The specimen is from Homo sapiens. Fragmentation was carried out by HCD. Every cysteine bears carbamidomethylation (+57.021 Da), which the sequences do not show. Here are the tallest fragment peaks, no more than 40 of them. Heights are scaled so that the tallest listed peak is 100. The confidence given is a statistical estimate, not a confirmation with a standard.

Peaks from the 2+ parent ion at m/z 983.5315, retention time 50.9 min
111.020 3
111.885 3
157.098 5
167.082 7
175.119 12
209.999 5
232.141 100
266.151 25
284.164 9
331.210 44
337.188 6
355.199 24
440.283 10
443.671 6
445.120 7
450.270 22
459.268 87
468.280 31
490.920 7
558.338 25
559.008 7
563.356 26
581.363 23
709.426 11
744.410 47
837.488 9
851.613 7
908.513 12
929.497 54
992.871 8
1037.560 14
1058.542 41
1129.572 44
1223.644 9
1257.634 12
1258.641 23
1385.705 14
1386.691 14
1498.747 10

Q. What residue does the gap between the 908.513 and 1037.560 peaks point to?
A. Delta = 129.047; match: glutamine (Q) with deamidation (residue mass 129.043).

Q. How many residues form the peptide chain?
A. Residues: 18.

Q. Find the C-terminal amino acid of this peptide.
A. R (arginine).

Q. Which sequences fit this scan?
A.
1) PSVALLQQAQ[+0.9840]GQWVQVGR	firm, 99%

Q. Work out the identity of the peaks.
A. 232.141 (y2) | 459.268 (y4) | 929.497 (y8) | 744.410 (y6) | 331.210 (y3) | 1129.572 (y10) | 1058.542 (y9) | 468.280 (b5) | 563.356 (b6-H2O) | 266.151 (b3-H2O) | 558.338 (y5) | 355.199 (b4) | 581.363 (b6) | 450.270 (b5-H2O) | 1037.560 (b10) | 1385.705 (y12) | 908.513 (b9) | 1257.634 (y11) | 175.119 (y1) | 709.426 (b7) | 1498.747 (y13) | 837.488 (b8) | 284.164 (b3) | 167.082 (b2-H2O) | 337.188 (b4-H2O) | 157.098 (a2)

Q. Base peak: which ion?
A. m/z 232.141 = y2; the last 2 residues (GR), charge 1+.